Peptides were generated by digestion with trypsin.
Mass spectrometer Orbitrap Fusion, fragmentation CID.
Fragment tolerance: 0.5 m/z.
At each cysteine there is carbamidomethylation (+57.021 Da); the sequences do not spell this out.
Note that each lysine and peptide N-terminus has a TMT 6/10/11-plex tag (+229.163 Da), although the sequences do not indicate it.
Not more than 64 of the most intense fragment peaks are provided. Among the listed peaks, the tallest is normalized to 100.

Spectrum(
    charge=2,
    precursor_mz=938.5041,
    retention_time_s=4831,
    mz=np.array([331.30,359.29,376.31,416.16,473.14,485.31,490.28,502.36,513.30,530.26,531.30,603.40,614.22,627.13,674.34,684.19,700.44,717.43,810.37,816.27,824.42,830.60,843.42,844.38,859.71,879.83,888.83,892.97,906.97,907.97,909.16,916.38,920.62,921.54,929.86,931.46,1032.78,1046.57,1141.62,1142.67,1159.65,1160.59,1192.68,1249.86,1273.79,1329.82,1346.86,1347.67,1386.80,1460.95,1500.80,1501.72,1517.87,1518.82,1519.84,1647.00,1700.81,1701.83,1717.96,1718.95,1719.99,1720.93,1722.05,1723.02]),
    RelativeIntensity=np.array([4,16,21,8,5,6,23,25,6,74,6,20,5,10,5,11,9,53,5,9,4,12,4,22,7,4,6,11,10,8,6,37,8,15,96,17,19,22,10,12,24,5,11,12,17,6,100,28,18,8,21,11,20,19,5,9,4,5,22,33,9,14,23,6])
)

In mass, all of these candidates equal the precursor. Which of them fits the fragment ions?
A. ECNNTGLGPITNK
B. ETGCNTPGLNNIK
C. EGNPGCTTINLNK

(C)

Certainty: 99%
Ion assignments: {"y1": 376.31, "y2": 490.28, "y3": 603.40, "y4": 717.43, "y5": 830.60, "y6": 931.46, "y7": 1032.78, "y8": 1192.68, "y9": 1249.86, "y10": 1346.86, "y11": 1460.95, "y12": 1517.87, "b1": 359.29, "b2": 416.16, "b3": 530.26, "b5": 684.19, "b6": 844.38, "b8": 1046.57, "b9": 1159.65, "b10": 1273.79, "b11": 1386.80, "b12": 1500.80, "y4-NH3": 700.44, "y10-NH3": 1329.82, "b3-NH3": 513.30, "b9-H2O": 1141.62, "b9-NH3": 1142.67, "a1": 331.30, "a3": 502.36, "precursor-H2O^2": 929.86, "b3 13C": 531.30, "b9 13C": 1160.59, "y10 13C": 1347.67, "b12 13C": 1501.72, "y12 13C": 1518.82}